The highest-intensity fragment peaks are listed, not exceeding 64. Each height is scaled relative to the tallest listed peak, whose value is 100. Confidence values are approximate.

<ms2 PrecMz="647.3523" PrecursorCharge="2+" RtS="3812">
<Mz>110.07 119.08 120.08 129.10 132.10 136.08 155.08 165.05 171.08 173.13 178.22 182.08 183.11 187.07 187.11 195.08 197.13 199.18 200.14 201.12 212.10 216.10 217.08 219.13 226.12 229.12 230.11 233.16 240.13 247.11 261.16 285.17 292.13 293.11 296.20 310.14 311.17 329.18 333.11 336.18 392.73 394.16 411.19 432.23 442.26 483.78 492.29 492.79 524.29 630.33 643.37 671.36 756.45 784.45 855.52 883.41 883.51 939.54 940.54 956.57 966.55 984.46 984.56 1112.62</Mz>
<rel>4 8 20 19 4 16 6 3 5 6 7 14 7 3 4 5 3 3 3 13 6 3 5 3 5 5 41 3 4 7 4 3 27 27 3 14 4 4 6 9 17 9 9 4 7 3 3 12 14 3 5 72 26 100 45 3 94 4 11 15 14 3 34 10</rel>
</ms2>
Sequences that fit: {"RQPAAFIVTQY": "near certain"}
PTMs: none | Formula: C60H92N16O16 | Theoretical neutral mass: 1292.6877 Da | Explained intensity: 84% | Source protein: Receptor-type tyrosine-protein phosphatase kappa (PTPRK, Q15262) | Order taken from the database: R1-Q2, P3-A5
Assigned peaks: 120.08 (Imm-F) | 136.08 (Imm-Y) | 173.13 (internal VT-28) | 182.08 (y1) | 183.11 (internal VT-18) | 201.12 (internal VT) | 212.10 (internal TQ-18) | 226.12 (internal QP) | 230.11 (internal TQ) | 233.16 (internal FI-28) | 240.13 (internal PAA) | 261.16 (internal FI) | 285.17 (b2) | 292.13 (y2-18) | 293.11 (y2-17) | 310.14 (y2) | 311.17 (internal VTQ-18) | 329.18 (internal VTQ) | 336.18 (b6^2) | 392.73 (b7^2) | 394.16 (y3-17) | 411.19 (y3) | 442.26 (b8^2) | 483.78 (b9-18^2) | 492.79 (b9^2) | 524.29 (b5) | 643.37 (a6) | 671.36 (b6) | 756.45 (a7) | 784.45 (b7) | 855.52 (a8) | 883.51 (b8) | 956.57 (a9) | 966.55 (b9-18) | 984.56 (b9) | 1112.62 (b10)

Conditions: Biological source: Homo sapiens. Conditions of this sample: extract: HLA-I bound peptides (immunoprecipitation). No digest: the peptides were measured without adding a protease. Instrument: Orbitrap Fusion Lumos, HCD.